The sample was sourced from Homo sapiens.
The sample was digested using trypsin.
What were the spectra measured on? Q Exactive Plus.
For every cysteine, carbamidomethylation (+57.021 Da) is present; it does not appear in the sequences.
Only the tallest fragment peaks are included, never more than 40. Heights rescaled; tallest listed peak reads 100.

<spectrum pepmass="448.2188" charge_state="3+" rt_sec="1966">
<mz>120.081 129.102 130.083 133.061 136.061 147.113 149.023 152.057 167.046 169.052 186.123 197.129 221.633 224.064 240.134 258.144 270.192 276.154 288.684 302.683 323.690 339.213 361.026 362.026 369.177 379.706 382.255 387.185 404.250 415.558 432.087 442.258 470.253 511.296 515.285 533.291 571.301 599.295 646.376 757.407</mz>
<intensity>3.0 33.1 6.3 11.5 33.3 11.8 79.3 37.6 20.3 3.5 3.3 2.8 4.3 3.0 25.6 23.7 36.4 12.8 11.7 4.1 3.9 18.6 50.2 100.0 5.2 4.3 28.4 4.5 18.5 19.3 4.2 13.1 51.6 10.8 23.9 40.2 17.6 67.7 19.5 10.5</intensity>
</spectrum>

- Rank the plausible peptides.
  RLS(+79.97)MEIEKEK
Probability correct: 99%

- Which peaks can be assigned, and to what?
  599.295: b(5)-H3PO4, 470.253: b(4)-H3PO4, 533.291: y(4), 270.192: b(2), 129.102: y(1)-H2O, 515.285: y(4)-H2O, 258.144: y(2)-H2O, 646.376: y(5), 415.558: p-H3PO4^3+, 339.213: b(3)-H3PO4, 404.250: y(3), 276.154: y(2), 147.113: y(1), 757.407: y(6)-H2O, 369.177: internal-EKE-H2O, 387.185: internal-EKE, 323.690: y(5)^2+